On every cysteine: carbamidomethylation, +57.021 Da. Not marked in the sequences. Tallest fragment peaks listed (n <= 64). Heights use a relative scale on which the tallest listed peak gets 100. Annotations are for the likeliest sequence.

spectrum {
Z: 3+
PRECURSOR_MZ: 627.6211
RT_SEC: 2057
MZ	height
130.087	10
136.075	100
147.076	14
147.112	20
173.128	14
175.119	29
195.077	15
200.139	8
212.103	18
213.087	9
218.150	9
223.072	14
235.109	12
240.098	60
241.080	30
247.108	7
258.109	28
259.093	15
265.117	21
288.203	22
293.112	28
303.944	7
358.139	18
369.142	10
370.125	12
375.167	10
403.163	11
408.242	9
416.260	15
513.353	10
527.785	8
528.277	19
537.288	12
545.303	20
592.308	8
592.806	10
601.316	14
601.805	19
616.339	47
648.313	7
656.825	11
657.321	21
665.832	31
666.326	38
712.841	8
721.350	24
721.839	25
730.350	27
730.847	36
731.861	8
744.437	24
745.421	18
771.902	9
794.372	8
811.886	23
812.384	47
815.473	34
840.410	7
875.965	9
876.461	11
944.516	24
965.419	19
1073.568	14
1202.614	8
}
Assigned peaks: 175.119 y1 +R, 416.260 y3 +LQ, 545.303 y4 +E, 616.339 y5 +A, 744.437 y6 +K, 815.473 y7 +A, 408.242 y7^2, 944.516 y8 +E, 1073.568 y9 +Q(deam), 537.288 y9^2, 1202.614 y10 +E, 601.805 y10^2, 666.326 y11^2 +E, 730.847 y12^2 +E, 812.384 y13^2 +Y, 258.109 b2 +EQ, 528.277 y4-NH3, 592.806 y10-H2O^2, 657.321 y11-H2O^2, 721.839 y12-H2O^2, 240.098 b2-H2O, 241.080 b2-NH3, 403.163 b3-H2O, 200.139 internal-AK, 259.093 internal-EE, 265.117 internal-YE-CO, 293.112 internal-YE, 136.075 immonium Y
Likeliest peptide: EQYEEEQ(deam)EAKAELQR (almost certain)
Modifications: deamidation on Q7
Monoisotopic mass: 1879.8436 Da
Precursor mass error: -1.1 ppm
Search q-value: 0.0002
Residues whose order the peaks leave open: E1-Q2, L13-Q14

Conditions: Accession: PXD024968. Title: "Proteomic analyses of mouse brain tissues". Source species: Mus musculus. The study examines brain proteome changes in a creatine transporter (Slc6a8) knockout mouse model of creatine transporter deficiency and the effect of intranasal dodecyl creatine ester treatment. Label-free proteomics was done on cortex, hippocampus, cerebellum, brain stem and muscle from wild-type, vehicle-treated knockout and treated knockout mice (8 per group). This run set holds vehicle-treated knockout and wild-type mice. The protease here was trypsin. Which instrument and fragmentation? Q Exactive HF and HCD.